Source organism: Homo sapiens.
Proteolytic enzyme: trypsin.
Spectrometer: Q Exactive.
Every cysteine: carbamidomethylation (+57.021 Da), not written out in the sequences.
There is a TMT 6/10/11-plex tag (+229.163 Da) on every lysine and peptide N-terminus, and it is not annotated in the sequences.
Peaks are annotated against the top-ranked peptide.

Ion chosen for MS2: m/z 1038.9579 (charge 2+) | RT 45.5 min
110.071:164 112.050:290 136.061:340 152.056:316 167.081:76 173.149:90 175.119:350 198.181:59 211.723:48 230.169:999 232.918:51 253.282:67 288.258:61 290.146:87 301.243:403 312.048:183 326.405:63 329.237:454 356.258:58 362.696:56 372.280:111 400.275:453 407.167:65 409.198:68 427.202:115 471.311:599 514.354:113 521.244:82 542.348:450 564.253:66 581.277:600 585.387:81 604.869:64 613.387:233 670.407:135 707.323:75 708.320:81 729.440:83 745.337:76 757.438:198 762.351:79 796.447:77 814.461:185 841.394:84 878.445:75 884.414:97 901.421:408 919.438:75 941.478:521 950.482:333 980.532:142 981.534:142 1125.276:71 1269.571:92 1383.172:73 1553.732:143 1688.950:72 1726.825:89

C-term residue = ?
The residue is arginine (R).

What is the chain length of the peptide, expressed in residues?
A total of 19 residues.

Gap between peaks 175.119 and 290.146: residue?
That is a gap of 115.027, so it matches aspartate (D) (residue mass 115.027).

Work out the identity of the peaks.
175.12 → y1
290.15 → y2
427.20 → y3
581.28 → y5
329.24 → b1
400.28 → b2
471.31 → b3
542.35 → b4
613.39 → b5
670.41 → b6
757.44 → b7
814.46 → b8
564.25 → y5-NH3
707.32 → y7-H3PO4
901.42 → y9-H3PO4
796.45 → b8-H2O
980.53 → b10-H3PO4
301.24 → a1
372.28 → a2
514.35 → a4
585.39 → a5
729.44 → a7
407.17 → int(PGHD)
110.07 → imm(H)
230.17 → intact tag
981.53 → b10-H3PO4 isotope

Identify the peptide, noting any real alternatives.
VAAAAGSGPS[Phospho]PPGS[Phospho]PGHDR [high, 99%]

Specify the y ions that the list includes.
y1, y2, y3 and y5.